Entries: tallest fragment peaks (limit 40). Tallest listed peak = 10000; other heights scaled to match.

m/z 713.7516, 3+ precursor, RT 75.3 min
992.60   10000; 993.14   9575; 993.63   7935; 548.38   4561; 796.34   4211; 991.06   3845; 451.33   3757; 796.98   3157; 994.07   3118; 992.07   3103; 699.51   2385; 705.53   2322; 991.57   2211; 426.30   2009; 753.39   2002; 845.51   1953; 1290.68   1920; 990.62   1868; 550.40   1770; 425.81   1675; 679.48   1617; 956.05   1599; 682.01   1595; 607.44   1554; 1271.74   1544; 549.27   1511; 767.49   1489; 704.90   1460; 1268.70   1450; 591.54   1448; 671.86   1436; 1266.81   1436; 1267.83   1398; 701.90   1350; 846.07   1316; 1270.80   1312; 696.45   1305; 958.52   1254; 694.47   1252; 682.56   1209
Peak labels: 451.33 y1 +K[TMTpro] | 548.38 y2 +P | 958.52 y5 +C[Carbamidomethyl]YS | 701.90 y9²⁺ | 425.81 b2²⁺ +[TMTpro]-K[TMTpro]I | 591.54 b5²⁺ +PSF | 671.86 b6²⁺ +C[Carbamidomethyl] | 753.39 b7²⁺ +Y | 796.34 b8²⁺ +S | 549.27 y2 iso1
Sequences that fit:
1) [TMTpro]-K[TMTpro]IPSFC[Carbamidomethyl]YSPK[TMTpro]	secure, 99%
PTMs: a TMTpro tag on the N-terminus, a TMTpro tag on K1, carbamidomethylation on C6 and a TMTpro tag on K10 | Chemical formula: C81[13C]21H162N16[15N]6O24S | Theoretical neutral mass: 2138.2380 Da | Error: -2.3 ppm | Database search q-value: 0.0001 | Protein match: Tissue factor pathway inhibitor 2 (TFPI2, P48307) | Location: 153-162 | Species: Homo sapiens | Precursor neutral mass: 2138.233 Da | Residues the ladder does not order: P3-F5

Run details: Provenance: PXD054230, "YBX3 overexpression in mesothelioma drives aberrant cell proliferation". The analysed material came from Homo sapiens. OOPS (AGPC phase partition) interfaces and inputs solubilised in RapiGest, reduced, alkylated, trypsin digested, TMTpro labelled, high-pH reverse-phase fractionated; nano-LC C18 on Orbitrap Eclipse, DDA with TMT MS2/MS3. The sample: material: cultured cells; mixed conditions: mesothelioma patient-derived cell lines 7T, 8T, 13T and healthy primary control cells. Proteolysis was carried out with trypsin. Fragmentation method: CID. The fragment scans are low resolution (about ±0.5 m/z).